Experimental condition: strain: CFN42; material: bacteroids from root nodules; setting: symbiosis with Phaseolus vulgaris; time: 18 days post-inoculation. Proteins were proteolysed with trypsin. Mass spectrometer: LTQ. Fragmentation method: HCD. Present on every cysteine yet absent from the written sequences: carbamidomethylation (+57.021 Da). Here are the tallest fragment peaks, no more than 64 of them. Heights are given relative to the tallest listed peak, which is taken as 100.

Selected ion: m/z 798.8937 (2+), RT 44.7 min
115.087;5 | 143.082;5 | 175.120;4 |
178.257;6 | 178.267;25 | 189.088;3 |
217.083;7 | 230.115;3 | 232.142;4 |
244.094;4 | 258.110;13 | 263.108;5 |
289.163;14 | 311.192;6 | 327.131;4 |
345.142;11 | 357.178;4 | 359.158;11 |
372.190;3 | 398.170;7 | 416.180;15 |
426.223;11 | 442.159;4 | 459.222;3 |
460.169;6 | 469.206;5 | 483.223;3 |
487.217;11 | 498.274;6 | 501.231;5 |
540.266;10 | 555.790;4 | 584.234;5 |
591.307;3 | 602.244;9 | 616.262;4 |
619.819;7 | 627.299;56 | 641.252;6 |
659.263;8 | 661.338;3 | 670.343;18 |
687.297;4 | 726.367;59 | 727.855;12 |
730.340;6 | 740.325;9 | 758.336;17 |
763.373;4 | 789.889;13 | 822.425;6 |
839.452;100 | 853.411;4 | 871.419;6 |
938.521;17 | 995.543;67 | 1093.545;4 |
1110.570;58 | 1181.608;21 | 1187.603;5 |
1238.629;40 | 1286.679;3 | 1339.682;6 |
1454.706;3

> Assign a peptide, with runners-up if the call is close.
* AADTGADGVIVSNHGGR | 99%

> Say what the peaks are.
a2 115.087
b2 143.082
y1 175.120
internal DT-CO 189.088
internal DT 217.083
a3 230.115
y2 232.142
internal GAD 244.094
b3 258.110
y3 289.163
internal ADTG 345.142
b4 359.158
b5-H2O 398.170
b5 416.180
y4 426.223
a6 459.222
b6-H2O 469.206
b6 487.217
y10^2 498.274
y5 540.266
y11^2 555.790
b7-H2O 584.234
y12^2 591.307
b7 602.244
y13^2 619.819
y6 627.299
b8-H2O 641.252
b8 659.263
y14-H2O^2 661.338
y14^2 670.343
y7 726.367
y15^2 727.855
a9 730.340
b9-H2O 740.325
b9 758.336
y16^2 763.373
precursor-H2O^2 789.889
y8-NH3 822.425
y8 839.452
b10-H2O 853.411
b10 871.419
y9 938.521
y10 995.543
y11-NH3 1093.545
y11 1110.570
y12 1181.608
y13 1238.629
y14 1339.682
y15 1454.706

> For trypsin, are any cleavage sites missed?
None present.

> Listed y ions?
y1, y2, y3, y4, y5, y6, y7, y8, y9, y10, y11, y12, y13, y14, y15 and y16.

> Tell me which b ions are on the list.
b2, b3, b4, b5, b6, b7, b8, b9 and b10.